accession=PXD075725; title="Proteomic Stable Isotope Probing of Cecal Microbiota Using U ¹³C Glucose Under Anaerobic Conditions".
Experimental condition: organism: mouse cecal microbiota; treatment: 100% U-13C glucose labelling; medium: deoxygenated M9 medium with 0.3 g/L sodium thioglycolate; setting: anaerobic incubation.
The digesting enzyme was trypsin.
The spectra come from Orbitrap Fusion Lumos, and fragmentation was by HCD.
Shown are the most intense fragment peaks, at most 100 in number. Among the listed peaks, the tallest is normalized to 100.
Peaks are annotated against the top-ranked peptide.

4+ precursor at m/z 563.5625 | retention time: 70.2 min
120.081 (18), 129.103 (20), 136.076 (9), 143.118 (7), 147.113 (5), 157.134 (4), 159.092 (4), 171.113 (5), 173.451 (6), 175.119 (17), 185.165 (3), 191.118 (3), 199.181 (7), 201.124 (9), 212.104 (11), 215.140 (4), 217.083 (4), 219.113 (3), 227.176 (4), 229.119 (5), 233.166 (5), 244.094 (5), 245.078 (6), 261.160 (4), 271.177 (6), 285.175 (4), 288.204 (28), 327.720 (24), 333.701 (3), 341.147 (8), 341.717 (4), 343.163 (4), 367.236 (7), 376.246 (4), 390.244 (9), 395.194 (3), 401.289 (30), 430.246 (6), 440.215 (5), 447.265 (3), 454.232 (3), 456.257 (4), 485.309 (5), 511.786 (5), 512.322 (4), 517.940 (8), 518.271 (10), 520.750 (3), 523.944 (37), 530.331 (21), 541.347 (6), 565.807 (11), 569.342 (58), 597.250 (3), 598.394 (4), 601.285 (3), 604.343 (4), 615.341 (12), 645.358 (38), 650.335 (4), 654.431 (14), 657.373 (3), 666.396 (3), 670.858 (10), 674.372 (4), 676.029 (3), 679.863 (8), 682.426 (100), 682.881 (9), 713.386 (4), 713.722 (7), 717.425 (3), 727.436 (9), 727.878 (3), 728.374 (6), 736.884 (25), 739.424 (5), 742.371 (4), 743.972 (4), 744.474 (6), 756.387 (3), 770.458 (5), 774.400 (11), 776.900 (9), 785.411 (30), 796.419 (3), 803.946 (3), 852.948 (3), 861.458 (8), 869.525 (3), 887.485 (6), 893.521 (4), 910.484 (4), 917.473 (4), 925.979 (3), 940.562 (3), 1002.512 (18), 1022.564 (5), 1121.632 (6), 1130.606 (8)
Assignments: 175.119: y1+, 288.204: y2+, 401.289: y3+, 530.331: y4+, 645.358: y5+, 774.400: y6+, 887.485: y7+, 1002.512: y8+, 1130.606: y9+, 565.807: y9++, 615.341: y10++, 679.863: y11++, 736.884: y12++, 785.411: y13++, 523.944: y13+++, 713.386: y18+++, 227.176: b2+, 569.342: b5+, 285.175: b5++, 682.426: b6+, 341.717: b6++, 390.244: b7++, 893.521: b8+, 447.265: b8++, 1022.564: b9+, 511.786: b9++, 1121.632: b10+, 682.881: b12++, 739.424: b13++, 803.946: b14++, 861.458: b15++, 925.979: b16++, 271.177: y2-NH3+, 512.322: y4-H2O+, 756.387: y6-H2O+, 670.858: y11-H2O++, 727.878: y12-H2O++, 728.374: y12-NH3++, 776.900: y13-NH3++, 674.372: b12-NH3++, 852.948: b15-NH3++, 917.473: b16-NH3++, 199.181: a2+, 541.347: a5+, 654.431: a6+, 201.124: EV-CO internal, 212.104: PN internal, 217.083: ED-CO internal, 229.119: EV internal, 244.094: NE internal, 245.078: ED internal, 341.147: PNE internal, 343.163: NEV internal, 440.215: PNEV internal, 454.232: ELPN internal, 456.257: LRGE internal, 713.722: y18+++ iso1
Proposed peptide: ILRGELPNEVKDLEDEIIR (confident)
Mods: none | Theoretical neutral mass: 2250.2220 Da | Precursor error: -0.5 ppm | Share of listed intensity explained: 74% | Precursor neutral mass: 2250.221 Da | Order not shown by the fragments: R3-E5